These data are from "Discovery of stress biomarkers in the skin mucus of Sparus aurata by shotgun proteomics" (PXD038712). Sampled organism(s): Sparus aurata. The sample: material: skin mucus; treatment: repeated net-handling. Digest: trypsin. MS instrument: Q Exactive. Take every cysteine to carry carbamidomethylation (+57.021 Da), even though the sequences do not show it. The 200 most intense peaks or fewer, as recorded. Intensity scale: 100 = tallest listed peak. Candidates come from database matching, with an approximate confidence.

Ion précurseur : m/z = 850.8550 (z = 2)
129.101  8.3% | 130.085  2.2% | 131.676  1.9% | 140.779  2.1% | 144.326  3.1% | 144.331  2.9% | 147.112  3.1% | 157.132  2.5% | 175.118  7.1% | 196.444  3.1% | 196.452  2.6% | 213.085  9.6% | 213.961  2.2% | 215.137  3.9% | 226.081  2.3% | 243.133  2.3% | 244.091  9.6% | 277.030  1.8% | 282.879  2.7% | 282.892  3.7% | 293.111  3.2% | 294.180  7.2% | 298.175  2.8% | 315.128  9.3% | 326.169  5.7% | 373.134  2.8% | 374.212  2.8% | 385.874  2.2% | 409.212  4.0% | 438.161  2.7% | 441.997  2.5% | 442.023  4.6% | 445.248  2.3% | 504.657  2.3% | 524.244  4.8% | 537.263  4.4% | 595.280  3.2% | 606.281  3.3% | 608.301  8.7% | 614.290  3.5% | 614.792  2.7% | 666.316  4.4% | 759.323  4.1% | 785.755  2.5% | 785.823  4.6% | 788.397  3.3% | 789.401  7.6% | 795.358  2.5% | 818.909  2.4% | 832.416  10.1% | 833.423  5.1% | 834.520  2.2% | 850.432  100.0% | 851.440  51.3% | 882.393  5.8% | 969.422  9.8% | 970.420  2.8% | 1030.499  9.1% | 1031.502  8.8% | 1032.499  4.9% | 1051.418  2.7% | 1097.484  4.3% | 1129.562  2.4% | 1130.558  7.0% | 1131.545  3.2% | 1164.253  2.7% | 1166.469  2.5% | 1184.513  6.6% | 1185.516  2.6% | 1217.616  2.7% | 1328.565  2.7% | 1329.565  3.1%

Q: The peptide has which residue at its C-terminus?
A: Arginine (R)

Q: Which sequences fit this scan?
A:
  AGDEGSSQSSEAADFSR (prob. 99%)

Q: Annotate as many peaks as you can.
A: 175.118 y1, 226.081 b3-18, 244.091 b3, 373.134 b4, 409.212 y3, 524.244 y4, 595.280 y5, 666.316 y6, 795.358 y7, 882.393 y8, 969.422 y9, 970.420 y9+i, 1097.484 y10, 1184.513 y11, 1185.516 y11+i, 1328.565 y13, 1329.565 y13+i

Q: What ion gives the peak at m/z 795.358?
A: m/z 795.358 represents y7, namely the last 7 residues (EAADFSR), charge 1+.

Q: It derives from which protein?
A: RAD54 like 2 (RAD54L2, A0A671YDI6), residues 1237 to 1253.